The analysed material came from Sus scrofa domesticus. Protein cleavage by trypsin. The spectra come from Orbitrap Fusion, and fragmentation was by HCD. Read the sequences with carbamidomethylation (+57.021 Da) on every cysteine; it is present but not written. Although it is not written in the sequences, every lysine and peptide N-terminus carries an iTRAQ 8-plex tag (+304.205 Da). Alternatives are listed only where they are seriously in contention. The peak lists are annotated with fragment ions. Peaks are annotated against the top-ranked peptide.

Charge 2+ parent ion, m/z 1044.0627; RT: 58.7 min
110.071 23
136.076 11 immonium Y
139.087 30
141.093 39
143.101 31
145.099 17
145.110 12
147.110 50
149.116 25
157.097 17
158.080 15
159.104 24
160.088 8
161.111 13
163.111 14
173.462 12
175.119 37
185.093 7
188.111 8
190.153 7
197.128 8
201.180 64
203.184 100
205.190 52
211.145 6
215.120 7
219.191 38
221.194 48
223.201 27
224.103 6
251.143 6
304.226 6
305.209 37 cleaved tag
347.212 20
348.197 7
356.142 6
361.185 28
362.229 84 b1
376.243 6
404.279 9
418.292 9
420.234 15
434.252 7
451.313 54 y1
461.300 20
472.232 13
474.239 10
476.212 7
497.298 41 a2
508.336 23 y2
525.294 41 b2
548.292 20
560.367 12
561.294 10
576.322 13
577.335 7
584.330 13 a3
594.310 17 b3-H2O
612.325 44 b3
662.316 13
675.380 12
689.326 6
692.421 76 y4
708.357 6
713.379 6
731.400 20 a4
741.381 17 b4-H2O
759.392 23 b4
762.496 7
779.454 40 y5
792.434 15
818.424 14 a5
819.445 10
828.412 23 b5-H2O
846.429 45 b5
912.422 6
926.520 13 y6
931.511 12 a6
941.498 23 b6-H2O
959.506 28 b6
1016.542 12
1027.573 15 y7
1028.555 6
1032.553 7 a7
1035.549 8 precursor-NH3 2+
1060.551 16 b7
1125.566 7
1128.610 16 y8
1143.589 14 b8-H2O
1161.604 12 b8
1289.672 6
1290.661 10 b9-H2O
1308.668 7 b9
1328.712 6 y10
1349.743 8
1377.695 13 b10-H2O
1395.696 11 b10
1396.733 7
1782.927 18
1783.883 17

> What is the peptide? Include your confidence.
1) GYSFSLTTFSPSGK, near certain